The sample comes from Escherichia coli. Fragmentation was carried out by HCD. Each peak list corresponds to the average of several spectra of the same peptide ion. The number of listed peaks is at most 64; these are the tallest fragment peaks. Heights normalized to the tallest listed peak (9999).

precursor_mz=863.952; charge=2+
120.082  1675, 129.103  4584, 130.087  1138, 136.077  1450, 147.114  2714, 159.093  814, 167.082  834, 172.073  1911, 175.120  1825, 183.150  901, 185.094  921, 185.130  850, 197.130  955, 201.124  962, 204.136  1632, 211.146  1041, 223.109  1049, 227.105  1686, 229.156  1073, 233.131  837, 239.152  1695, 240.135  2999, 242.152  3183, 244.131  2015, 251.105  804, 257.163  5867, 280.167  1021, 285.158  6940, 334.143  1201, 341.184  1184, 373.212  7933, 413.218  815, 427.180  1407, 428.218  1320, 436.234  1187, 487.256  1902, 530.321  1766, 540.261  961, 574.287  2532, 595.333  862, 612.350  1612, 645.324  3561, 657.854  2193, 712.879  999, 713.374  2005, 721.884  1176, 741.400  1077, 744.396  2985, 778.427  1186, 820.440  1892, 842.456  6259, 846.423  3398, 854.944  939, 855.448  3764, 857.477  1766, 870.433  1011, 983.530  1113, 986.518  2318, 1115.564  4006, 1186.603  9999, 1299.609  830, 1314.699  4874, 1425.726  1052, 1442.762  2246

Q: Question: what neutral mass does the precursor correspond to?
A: 1725.889 Da; that is (m/z − 1.00728) times 2.

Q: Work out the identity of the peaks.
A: {"y1": 147.114, "y3": 373.212, "y4": 487.256, "y5": 574.287, "y6": 645.324, "y7": 744.396, "y8": 857.477, "y9": 986.518, "y10": 1115.564, "y11": 1186.603, "y12": 1314.699, "y12++": 657.854, "y13": 1442.762, "y13++": 721.884, "y14++": 778.427, "b2": 172.073, "b3": 285.158, "b4": 413.218, "b6": 612.350, "b7": 741.400, "b8": 870.433, "b9": 983.530, "y1-H2O": 129.103, "y1-NH3": 130.087, "y13-NH3": 1425.726, "y13-H2O++": 712.879, "y13-NH3++": 713.374, "a3": 257.163, "precursor-H2O++": 854.944, "precursor-NH3++": 855.448, "int. AI": 185.130, "int. PE": 227.105, "int. IQ": 242.152}

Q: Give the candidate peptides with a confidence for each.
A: (carb)-GAIQKAEEIVASNPEK
How sure: secure, 99%

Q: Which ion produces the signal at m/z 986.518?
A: At m/z 986.518 the ion is y9, which denotes the last 9 residues (EIVASNPEK), charge 1+.